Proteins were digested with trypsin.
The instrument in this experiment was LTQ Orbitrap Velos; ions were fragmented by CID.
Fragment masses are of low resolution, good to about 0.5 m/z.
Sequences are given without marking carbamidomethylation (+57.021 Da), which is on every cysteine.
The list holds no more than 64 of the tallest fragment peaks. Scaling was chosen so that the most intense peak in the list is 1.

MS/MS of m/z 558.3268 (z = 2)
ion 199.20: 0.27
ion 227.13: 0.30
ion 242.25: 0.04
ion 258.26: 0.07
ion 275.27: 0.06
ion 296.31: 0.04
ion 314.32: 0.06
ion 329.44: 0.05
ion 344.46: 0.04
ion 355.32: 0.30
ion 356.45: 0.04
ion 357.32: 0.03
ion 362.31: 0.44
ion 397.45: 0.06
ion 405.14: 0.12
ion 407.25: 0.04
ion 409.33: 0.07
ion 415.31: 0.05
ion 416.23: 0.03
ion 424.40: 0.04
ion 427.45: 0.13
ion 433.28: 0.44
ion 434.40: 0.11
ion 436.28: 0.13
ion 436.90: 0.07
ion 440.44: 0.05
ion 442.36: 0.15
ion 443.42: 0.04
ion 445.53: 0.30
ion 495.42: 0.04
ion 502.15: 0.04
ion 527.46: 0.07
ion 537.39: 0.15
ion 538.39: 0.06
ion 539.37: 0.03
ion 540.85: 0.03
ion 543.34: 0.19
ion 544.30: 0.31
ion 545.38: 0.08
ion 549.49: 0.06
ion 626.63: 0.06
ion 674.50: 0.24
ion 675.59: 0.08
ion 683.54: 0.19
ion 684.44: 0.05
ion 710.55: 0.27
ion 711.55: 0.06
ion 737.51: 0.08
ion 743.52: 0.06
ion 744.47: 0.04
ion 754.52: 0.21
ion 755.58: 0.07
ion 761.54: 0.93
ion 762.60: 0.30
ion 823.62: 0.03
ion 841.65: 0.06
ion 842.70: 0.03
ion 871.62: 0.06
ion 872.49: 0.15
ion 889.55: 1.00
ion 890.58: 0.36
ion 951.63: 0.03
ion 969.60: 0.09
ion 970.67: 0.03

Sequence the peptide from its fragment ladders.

The precursor's neutral mass is 1114.639 Da, given m/z 558.3268 and charge 2+.

The y-ion series, read from the C-terminus, with a start of 19.018 (water plus a proton):
y2 275.27: +256.25 = possibly K/Q + K/Q
y3 362.31: +87.04 = S
y4 433.28: +70.97 = A
y6 674.50: +241.22 = a gap that fits K/Q + L/I (order open)
y7 761.54: +87.04 = S
y8 889.55: +128.01 = K/Q
Between the last y ion and the whole peptide (MH+): 226.10 = a gap that fits E + P, or L/I + L/I (order open)

Here is the b series, read from the N-terminus and starting from a proton (1.007):
b2 227.13: +226.12 = a gap that fits E + P, or L/I + L/I (order open)
b3 355.32: +128.19 = K/Q
b4 442.36: +87.04 = S
b6 683.54: +241.18 = a gap that fits K/Q + L/I (order open)
b7 754.52: +70.98 = A
b8 841.65: +87.13 = S
b9 969.60: +127.95 = K/Q
From the end of the b ladder to the whole peptide (MH+, less water): 128.04 = K/Q

These singly charged ions give only part of the sequence: <gap 226.12>(K/Q)S<gap 241.18>AS(K/Q)(K/Q).

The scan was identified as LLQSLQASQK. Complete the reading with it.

226.12: LL, 226.168 by calculation
241.18: LQ, 241.143 by calculation
The peptide's calculated mass is 1114.635 Da.

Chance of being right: 99%
Marked peaks:
mz,ion
889.55,y8
761.54,y7
433.28,y4
362.31,y3
890.58,y8 iso1
445.53,y8^2
227.13,b2
762.60,y7 iso1
355.32,b3
199.20,a2
674.50,y6
754.52,b7
683.54,b6
543.34,y5-18
872.49,y8-17
537.39,b5-18
442.36,b4
436.28,y8-18^2
434.40,y4 iso1
969.60,b9
675.59,y6 iso1
737.51,b7-17
755.58,b7 iso1
527.46,a5
258.26,y2-17
743.52,y7-18
549.49,precursor-18^2
841.65,b8
871.62,y8-18
275.27,y2
415.31,y4-18
684.44,b6 iso1
356.45,b3 iso1
424.40,b4-18
443.42,b4 iso1
951.63,b9-18
823.62,b8-18
842.70,b8 iso1
970.67,b9 iso1